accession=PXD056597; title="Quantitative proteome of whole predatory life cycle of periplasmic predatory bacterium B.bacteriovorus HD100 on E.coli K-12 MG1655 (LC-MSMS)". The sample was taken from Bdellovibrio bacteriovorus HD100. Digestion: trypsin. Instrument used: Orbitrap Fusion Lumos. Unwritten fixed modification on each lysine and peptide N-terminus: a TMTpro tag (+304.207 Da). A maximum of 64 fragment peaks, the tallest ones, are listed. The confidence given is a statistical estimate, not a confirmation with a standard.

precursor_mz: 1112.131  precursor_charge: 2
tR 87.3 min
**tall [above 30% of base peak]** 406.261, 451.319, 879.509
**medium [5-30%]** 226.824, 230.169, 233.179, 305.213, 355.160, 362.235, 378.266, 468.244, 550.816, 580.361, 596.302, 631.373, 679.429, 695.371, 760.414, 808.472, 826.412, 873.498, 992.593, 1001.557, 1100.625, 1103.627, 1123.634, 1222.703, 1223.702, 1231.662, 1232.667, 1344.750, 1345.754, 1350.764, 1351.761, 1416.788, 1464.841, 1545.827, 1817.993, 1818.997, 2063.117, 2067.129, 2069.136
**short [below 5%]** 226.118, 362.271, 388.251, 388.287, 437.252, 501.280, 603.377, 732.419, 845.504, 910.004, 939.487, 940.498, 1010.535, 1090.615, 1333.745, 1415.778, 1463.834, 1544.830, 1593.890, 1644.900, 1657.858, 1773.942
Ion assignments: y1 +K 451.319, y2 +E 580.361, y3 +V 679.429, y4 +E 808.472, y5 +A 879.509, y6 +I 992.593, y7 +M 1123.634, y8 +V 1222.703, y9 +Q 1350.764, y10 +L 1463.834, y10²⁺ 732.419, y13 +PQE 1817.993, b1 +T 406.261, b3 +PQ 631.373, b4 +E 760.414, b5 +L 873.498, b6 +Q 1001.557, b7 +V 1100.625, b8 +M 1231.662, b9 +I 1344.750, b10 +A 1415.778, b11 +E 1544.830, y9-NH3 1333.745, a1 378.266, a3 603.377, a5 845.504, internal PQ 226.118, internal PQE 355.160, internal PQEL 468.244, internal PQELQ 596.302, internal PQELQV 695.371, whole tag 305.213, y8 M+1 1223.702, b8 M+1 1232.667, b9 M+1 1345.754, y9 M+1 1351.761, b10 M+1 1416.788, b11 M+1 1545.827
Rank 1: TPQELQVMIAEVEK
Chance of being right: 99%
PTMs: only the fixed ones
Chemical formula: C86[13C]14H169N19[15N]4O30S
Matched intensity: 75%
Bonds covered: 12 of 13
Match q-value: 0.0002
Residues the ladder does not order: P2-Q3